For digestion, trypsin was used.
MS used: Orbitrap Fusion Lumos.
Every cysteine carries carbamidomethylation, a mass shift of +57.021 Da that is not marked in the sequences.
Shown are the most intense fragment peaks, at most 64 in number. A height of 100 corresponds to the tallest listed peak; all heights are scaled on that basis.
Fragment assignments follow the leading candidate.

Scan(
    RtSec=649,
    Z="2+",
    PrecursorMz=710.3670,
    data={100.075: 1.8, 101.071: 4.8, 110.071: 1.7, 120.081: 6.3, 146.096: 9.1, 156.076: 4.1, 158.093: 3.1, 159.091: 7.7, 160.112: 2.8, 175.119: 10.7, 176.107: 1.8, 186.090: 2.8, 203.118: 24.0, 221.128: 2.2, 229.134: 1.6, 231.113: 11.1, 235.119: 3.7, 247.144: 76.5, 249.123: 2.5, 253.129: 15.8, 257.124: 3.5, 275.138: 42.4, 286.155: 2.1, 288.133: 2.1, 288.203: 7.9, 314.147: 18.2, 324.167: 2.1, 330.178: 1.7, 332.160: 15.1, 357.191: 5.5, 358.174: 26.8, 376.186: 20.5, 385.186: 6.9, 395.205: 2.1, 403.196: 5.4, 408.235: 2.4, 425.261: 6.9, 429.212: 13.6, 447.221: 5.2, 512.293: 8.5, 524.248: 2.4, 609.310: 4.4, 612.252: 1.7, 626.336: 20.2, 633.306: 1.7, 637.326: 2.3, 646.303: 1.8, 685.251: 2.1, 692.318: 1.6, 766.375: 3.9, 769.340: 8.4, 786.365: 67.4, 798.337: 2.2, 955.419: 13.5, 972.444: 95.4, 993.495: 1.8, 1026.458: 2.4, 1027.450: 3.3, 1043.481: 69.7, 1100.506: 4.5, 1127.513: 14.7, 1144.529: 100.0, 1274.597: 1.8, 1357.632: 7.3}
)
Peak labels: y1 +H = 156.076 | y2 +P = 253.129 | y3 +A = 324.167 | y4 +A = 395.205 | y5 +E = 524.248 | y6 +L = 637.326 | y7 +E = 766.375 | y9 +NI = 993.495 | b2 +NA = 186.090 | b3 +Q = 314.147 | y2-H2O = 235.119 | y11-NH3^2+ = 609.310 | a2 = 158.093 | a3 = 286.155 | immonium Q = 101.071 | immonium H = 110.071
Candidate sequences:
1) NAQLNIELEAAPH [probable, 90%]
Modified residues: none
Formula: C61H98N18O21
Precursor error: +2.9 ppm
Matched intensity: 9%
Bond coverage: 10 of 12